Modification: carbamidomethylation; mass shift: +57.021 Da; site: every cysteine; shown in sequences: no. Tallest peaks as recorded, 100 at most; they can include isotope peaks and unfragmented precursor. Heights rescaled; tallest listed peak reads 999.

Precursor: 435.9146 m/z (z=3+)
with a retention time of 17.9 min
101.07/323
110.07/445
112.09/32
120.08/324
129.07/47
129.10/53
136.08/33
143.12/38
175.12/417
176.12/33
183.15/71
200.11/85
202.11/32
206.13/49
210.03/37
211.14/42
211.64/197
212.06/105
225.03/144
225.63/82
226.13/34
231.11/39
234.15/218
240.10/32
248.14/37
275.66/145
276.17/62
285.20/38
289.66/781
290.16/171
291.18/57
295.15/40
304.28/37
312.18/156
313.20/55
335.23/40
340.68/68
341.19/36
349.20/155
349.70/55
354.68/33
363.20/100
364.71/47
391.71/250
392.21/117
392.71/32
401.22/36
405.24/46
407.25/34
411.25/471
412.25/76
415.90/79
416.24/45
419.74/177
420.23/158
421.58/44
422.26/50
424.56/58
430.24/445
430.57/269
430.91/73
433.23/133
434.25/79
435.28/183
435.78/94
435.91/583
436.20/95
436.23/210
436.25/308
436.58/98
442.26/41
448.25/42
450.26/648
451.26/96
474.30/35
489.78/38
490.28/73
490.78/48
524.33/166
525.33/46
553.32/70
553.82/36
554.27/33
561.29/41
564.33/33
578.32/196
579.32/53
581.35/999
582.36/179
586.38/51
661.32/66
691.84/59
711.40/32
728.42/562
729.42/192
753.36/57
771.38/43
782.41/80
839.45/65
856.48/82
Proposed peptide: [+43.0058]-RIHQFGIVHR - 99%
PTMs: carbamylation on the N-terminus | Theoretical neutral mass: 1304.7214 Da | Protein match: Cell division cycle 7-related protein kinase (CDC7, O00311) | Position in protein: 167-176 | Species: Homo sapiens | Precursor neutral mass: 1304.722 Da
Annotated peaks: 175.12 [y1] | 312.18 [y2] | 411.25 [y3] | 206.13 [y3²⁺] | 524.33 [y4] | 581.35 [y5] | 291.18 [y5²⁺] | 728.42 [y6] | 364.71 [y6²⁺] | 856.48 [y7] | 200.11 [b1] | 313.20 [b2] | 450.26 [b3] | 225.63 [b3²⁺] | 578.32 [b4] | 289.66 [b4²⁺] | 363.20 [b5²⁺] | 782.41 [b6] | 391.71 [b6²⁺] | 448.25 [b7²⁺] | 295.15 [y2-NH3] | 564.33 [y5-NH3] | 711.40 [y6-NH3] | 839.45 [y7-NH3] | 420.23 [y7-NH3²⁺] | 433.23 [b3-NH3] | 561.29 [b4-NH3] | 354.68 [b5-NH3²⁺] | 285.20 [a2] | 422.26 [a3] | 430.24 [parent-NH3³⁺] | 435.91 [parent³⁺] | 101.07 [Imm-Q] | 110.07 [Imm-H] | 112.09 [Imm-R-NH3] | 120.08 [Imm-F] | 176.12 [y1+i] | 226.13 [b3²⁺+i] | 290.16 [b4²⁺+i] | 392.21 [b6²⁺+i] | 392.71 [b6²⁺+2i] | 412.25 [y3+i] | 430.57 [parent-NH3³⁺+i] | 430.91 [parent-NH3³⁺+2i] | 436.25 [parent³⁺+i] | 436.58 [parent³⁺+2i] | 451.26 [b3+i] | 525.33 [y4+i] | 579.32 [b4+i] | 582.36 [y5+i] | 729.42 [y6+i]

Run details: Sample species: Homo sapiens. The sample: strain: U2OS; material: cells; method: Q Exactive HF; fraction: F6. The peptides come from proteins digested with trypsin. The fragments were produced by HCD.